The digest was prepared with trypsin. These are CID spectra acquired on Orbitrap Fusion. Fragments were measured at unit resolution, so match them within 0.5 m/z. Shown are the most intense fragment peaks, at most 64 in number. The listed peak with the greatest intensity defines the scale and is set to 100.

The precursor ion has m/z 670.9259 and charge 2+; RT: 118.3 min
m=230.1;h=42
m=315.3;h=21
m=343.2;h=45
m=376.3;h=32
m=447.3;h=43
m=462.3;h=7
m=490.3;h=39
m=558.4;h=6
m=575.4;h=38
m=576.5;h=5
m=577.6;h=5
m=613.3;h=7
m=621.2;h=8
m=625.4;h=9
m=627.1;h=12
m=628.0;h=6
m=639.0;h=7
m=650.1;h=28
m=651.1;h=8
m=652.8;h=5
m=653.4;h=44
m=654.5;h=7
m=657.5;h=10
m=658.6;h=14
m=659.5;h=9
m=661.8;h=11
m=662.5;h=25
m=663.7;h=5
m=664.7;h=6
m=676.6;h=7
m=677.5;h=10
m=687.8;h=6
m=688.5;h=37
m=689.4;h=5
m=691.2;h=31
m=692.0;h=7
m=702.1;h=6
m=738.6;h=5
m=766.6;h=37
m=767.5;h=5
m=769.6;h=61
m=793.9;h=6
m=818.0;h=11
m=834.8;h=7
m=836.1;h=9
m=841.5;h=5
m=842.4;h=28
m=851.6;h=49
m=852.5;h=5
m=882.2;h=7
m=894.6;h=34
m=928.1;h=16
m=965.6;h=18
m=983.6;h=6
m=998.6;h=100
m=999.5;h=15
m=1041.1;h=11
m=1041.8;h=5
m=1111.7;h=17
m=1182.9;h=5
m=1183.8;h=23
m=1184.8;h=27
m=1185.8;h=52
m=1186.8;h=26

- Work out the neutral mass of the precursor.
  1339.837 Da, calculated as (m/z − 1.00728) × 2.

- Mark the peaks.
  998.6 y6+ | 851.6 y5+ | 343.2 b1+ | 653.4 b3+ | 447.3 y2+ | 490.3 b2+ | 575.4 y3+ | 766.6 b4+ | 688.5 y4+ | 894.6 b5+ | 376.3 y1+ | 315.3 a1+ | 965.6 b6+ | 999.5 y6+ isotope | 661.8 parent-H2O++ | 625.4 a3+ | 654.5 b3+ isotope | 462.3 a2+ | 558.4 y3-NH3+ | 767.5 b4+ isotope | 576.5 y3+ isotope | 689.4 y4+ isotope | 852.5 y5+ isotope | 738.6 a4+

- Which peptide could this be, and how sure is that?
  [+229.1629]-IFYLQAK[+229.1629]
Certainty: fairly confident, 90%

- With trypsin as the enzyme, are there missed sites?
  None present.